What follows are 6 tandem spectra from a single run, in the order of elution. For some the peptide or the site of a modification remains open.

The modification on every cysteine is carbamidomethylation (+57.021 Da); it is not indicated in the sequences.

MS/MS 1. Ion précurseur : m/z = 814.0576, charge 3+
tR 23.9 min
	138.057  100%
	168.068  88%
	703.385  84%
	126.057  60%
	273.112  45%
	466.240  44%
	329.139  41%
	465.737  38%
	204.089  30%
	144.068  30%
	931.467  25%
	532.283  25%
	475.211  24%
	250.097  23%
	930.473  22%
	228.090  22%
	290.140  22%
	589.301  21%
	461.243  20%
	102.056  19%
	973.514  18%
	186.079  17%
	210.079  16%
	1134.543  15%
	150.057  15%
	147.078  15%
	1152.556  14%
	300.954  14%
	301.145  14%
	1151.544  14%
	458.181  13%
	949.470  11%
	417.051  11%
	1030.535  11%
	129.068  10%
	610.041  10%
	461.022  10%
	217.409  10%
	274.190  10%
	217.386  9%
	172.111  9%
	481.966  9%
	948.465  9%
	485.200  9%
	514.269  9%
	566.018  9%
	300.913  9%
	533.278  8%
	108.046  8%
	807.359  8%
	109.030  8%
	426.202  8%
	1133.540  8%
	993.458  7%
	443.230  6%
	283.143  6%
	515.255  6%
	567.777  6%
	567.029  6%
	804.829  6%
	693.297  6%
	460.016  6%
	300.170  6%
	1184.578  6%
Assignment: none found
Measured neutral mass: 2439.151 Da

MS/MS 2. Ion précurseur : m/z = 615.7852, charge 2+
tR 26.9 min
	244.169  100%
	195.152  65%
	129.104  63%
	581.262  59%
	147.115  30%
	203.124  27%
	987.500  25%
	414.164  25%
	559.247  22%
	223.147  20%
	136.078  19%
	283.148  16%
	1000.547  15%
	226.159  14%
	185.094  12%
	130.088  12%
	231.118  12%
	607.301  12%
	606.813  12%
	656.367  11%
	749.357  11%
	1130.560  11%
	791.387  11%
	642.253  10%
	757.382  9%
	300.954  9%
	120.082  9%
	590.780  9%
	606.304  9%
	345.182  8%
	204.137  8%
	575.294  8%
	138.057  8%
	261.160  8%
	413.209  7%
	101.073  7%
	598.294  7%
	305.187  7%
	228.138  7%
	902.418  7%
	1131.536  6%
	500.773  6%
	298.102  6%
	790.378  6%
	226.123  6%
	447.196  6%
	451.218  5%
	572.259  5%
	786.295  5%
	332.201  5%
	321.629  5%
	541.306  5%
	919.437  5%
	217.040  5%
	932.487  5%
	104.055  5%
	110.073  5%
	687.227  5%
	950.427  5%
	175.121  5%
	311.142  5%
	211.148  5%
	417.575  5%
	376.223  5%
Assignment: no confident match
Measured neutral mass: 1229.556 Da

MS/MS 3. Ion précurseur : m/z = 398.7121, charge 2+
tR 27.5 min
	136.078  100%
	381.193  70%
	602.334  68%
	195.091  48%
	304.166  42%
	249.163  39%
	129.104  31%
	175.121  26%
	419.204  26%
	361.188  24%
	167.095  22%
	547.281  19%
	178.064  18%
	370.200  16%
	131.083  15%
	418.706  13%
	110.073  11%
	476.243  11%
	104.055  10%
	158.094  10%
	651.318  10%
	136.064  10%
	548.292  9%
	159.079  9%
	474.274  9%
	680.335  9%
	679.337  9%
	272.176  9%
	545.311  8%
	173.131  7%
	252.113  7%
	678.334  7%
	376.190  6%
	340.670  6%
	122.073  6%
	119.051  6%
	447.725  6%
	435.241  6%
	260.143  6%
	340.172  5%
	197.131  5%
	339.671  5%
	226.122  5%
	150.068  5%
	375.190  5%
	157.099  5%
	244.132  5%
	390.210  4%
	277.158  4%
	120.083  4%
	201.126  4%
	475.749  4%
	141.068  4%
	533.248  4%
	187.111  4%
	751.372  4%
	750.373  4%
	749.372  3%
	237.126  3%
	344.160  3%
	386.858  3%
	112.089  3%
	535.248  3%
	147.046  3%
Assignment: no reliable match
Measured neutral mass: 795.410 Da

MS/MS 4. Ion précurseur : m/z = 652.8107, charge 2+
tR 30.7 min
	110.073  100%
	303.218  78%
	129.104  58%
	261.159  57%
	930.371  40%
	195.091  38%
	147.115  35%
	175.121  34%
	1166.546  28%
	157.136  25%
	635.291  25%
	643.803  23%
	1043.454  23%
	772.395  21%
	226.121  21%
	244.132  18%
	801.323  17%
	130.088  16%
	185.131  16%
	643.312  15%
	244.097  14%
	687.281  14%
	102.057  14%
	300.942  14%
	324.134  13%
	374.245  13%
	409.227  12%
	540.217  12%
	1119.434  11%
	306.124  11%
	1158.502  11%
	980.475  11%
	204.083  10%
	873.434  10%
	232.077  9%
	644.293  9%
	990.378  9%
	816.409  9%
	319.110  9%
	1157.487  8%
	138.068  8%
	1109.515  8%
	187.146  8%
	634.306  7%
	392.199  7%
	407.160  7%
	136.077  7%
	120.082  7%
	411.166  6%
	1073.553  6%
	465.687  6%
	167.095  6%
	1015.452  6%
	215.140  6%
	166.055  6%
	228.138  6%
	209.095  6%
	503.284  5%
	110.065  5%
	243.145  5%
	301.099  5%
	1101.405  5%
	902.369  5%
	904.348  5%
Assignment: unknown
Measured neutral mass: 1303.607 Da

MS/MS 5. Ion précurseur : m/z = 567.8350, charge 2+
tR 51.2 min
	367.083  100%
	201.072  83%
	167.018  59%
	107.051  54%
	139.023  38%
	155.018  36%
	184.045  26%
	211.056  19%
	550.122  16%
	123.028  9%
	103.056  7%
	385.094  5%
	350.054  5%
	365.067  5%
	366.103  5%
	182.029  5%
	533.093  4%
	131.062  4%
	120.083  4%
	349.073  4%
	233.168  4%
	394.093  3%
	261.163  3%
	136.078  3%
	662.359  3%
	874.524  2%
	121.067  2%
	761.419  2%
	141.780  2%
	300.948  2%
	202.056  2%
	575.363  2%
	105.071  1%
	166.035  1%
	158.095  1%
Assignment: IFLVASVTER
Confidence in the match: 30%
Measured neutral mass: 1133.655 Da
Fragment annotation:
- 120.083: imm(F)
- 233.168: a2
- 261.163: b2
- 662.359: y6
- 761.419: y7
- 158.095: y1-NH3

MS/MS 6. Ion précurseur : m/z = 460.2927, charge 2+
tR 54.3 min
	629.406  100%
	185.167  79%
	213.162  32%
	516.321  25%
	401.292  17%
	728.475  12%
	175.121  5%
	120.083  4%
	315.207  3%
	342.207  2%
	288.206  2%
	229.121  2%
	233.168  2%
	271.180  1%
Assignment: unidentified
Measured neutral mass: 918.571 Da

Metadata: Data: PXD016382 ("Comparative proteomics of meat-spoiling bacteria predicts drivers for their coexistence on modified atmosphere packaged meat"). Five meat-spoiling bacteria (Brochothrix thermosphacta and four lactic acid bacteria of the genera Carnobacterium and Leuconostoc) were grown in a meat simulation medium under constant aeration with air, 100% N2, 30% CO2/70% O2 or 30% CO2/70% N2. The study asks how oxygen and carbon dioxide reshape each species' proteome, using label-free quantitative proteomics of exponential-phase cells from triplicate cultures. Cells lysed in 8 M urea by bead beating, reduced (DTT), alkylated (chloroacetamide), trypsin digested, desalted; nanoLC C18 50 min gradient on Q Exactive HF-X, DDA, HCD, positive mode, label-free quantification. Enzyme: trypsin. MS2 spectra: HCD, acquired on Q Exactive HF-X.